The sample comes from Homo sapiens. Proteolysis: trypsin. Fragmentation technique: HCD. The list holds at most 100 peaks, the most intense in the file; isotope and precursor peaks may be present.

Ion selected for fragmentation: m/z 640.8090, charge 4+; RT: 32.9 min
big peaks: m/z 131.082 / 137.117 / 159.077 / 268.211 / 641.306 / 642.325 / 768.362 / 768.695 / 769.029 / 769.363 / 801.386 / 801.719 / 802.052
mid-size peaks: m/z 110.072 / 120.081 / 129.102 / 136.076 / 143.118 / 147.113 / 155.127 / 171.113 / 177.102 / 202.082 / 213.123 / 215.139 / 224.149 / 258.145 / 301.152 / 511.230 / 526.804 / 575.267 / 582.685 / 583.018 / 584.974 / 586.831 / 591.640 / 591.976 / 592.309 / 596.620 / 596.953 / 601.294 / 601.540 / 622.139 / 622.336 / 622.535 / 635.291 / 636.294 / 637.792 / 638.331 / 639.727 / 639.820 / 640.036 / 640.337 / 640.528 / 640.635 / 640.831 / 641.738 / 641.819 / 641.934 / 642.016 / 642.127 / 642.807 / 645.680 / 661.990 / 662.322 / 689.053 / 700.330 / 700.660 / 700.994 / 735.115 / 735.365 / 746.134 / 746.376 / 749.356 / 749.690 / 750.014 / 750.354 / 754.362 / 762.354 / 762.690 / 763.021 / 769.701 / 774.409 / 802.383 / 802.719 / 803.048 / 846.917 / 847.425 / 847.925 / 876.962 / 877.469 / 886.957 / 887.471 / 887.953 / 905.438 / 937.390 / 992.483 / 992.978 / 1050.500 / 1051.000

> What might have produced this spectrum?
- SAVGFDYQGKTEKHESQRDYSK, near certain, 99%

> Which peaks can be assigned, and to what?
  147.113 y1 +K
  575.267 y9²⁺
  754.362 y12²⁺ +TEK
  846.917 y14²⁺ +GK
  992.483 y16²⁺ +YQ
  661.990 y16³⁺
  700.330 y17³⁺ +D
  749.356 y18³⁺ +F
  768.362 y19³⁺ +G
  801.386 y20³⁺ +V
  601.294 y20⁴⁺
  159.077 b2 +SA
  258.145 b3 +V
  129.102 y1-H2O
  131.082 a2
  110.072 H immonium
  120.081 F immonium
  136.076 Y immonium
  601.540 y20⁴⁺+i
  662.322 y16³⁺+i
  700.660 y17³⁺+i
  700.994 y17³⁺+2i
  749.690 y18³⁺+i
  768.695 y19³⁺+i
  769.029 y19³⁺+2i
  769.363 y19³⁺+3i
  801.719 y20³⁺+i
  802.052 y20³⁺+2i
  802.383 y20³⁺+3i
  847.425 y14²⁺+i
  847.925 y14²⁺+2i
  992.978 y16²⁺+i